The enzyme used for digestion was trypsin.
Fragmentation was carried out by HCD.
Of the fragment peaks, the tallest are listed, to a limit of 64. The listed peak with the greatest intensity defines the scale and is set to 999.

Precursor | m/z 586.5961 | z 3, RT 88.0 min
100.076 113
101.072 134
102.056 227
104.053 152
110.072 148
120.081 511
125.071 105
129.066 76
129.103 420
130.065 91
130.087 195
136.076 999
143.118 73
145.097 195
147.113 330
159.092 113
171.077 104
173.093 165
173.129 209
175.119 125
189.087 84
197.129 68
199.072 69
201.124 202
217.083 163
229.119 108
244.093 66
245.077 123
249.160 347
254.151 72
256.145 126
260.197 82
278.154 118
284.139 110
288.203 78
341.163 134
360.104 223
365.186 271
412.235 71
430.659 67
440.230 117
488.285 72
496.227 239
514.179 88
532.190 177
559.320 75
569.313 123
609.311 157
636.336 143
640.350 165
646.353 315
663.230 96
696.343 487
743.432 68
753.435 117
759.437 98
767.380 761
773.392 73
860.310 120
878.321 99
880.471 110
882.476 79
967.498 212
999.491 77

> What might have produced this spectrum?
  ATDEDMQSLASLMSMK	99%

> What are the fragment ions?
| m/z | ion |
|---|---|
| 767.380 | y7 |
| 696.343 | y6 |
| 129.103 | y1-H2O |
| 147.113 | y1 |
| 365.186 | y3 |
| 496.227 | y4 |
| 102.056 | immonium E |
| 360.104 | int(DED) |
| 967.498 | y9 |
| 145.097 | a2 |
| 130.087 | y1-NH3 |
| 532.190 | b5 |
| 173.093 | b2 |
| 609.311 | y5 |
| 104.053 | immonium M |
| 101.072 | immonium Q |
| 860.310 | b8-H2O |
| 278.154 | y2 |
| 880.471 | y8 |
| 878.321 | b8 |
| 663.230 | b6 |
| 514.179 | b5-H2O |

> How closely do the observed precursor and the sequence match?
Calculation gives m/z 586.5967, hence an error of -1.0 ppm.

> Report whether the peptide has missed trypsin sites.
It has none.

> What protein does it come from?
EH domain-binding protein 1 (EHBP1, Q8NDI1), residues 164 to 179.

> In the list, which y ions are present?
y1, y2, y3, y4, y5, y6, y7, y8 and y9.